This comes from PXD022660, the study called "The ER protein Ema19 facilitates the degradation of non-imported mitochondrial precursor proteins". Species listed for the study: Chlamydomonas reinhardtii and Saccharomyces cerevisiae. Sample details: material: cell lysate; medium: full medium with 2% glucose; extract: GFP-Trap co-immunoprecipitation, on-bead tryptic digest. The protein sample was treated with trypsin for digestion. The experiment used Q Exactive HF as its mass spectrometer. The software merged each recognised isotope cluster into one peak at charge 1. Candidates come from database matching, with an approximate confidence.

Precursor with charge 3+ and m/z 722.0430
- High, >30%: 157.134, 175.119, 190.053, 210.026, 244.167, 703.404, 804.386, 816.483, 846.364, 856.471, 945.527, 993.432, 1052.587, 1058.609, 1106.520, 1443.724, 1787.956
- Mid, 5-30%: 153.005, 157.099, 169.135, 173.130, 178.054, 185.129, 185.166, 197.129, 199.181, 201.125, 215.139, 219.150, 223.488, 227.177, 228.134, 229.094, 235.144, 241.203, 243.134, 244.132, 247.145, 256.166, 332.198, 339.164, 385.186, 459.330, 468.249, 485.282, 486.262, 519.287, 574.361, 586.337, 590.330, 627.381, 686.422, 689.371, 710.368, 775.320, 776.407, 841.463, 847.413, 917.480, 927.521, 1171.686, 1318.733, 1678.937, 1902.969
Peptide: (ac)-M(ox)DQDKVAFLLELEDKLAK
Est. probability: 0.99
Competing matches: none found
Modifications: acetylation on the N-terminus and oxidation on M1
Chemical formula: C96H158N22O32S
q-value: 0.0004
Protein match: Ribosomal RNA-processing protein 12 (RRP12, Q12754)
Residues: 1-18
Neutral mass: 2163.107 Da
Stretches of unproven order: D2-V6, K15-K18
Fragment matches:
b1: 190.053
y2-NH3: 201.125
AFL internal: 332.198
y4: 459.330
y5: 574.361
y6: 703.404
b6: 775.320
y7: 816.483
b7: 846.364
y8-H2O: 927.521
y8: 945.527
b8: 993.432
y9: 1058.609
b9: 1106.520
y10: 1171.686
b12-H2O: 1443.724